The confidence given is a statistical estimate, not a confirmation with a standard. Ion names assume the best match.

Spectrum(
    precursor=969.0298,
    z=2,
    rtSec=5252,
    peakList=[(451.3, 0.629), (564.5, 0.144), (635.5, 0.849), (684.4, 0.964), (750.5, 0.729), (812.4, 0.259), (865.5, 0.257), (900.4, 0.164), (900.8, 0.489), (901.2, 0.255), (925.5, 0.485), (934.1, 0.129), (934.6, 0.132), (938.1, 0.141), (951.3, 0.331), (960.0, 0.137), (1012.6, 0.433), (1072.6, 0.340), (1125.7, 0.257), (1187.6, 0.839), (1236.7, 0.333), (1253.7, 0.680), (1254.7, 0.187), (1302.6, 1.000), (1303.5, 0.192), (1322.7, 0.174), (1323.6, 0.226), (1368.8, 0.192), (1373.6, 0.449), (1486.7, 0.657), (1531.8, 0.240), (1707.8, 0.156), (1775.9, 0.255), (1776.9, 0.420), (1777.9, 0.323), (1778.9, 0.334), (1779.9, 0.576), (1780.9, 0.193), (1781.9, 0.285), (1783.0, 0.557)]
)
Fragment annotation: [(451.3, "y1 +K(tmtpro)"), (564.5, "y2 +L"), (635.5, "y3 +A"), (750.5, "y4 +D"), (865.5, "y5 +D"), (1012.6, "y6 +F"), (1125.7, "y7 +L"), (1253.7, "y8 +Q"), (1368.8, "y9 +D"), (1531.8, "y10 +Y"), (684.4, "b3 +(tmtpro)-TYD"), (812.4, "b4 +Q"), (925.5, "b5 +L"), (1072.6, "b6 +F"), (1187.6, "b7 +D"), (1302.6, "b8 +D"), (1373.6, "b9 +A"), (1486.7, "b10 +L"), (1236.7, "y8-NH3"), (960.0, "parent-H2O^2"), (1254.7, "y8 iso1"), (1303.5, "b8 iso1")]
Candidate: (tmtpro)-TYDQLFDDALK(tmtpro)
Reliability: 0.99
Monoisotopic mass: 1936.0439 Da; Precursor error: +0.6 ppm; Intensity explained: 67%; Bonds covered: 10 of 10; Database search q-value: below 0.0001; Species: Streptomyces formicae; Observed mass: 1936.045 Da

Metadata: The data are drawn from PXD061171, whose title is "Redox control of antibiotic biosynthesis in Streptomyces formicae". Sample: Streptomyces formicae. Cleaved with trypsin. Instrument used: Orbitrap Eclipse. Fragmentation used: CID. Fragment m/z values are accurate only to about 0.5.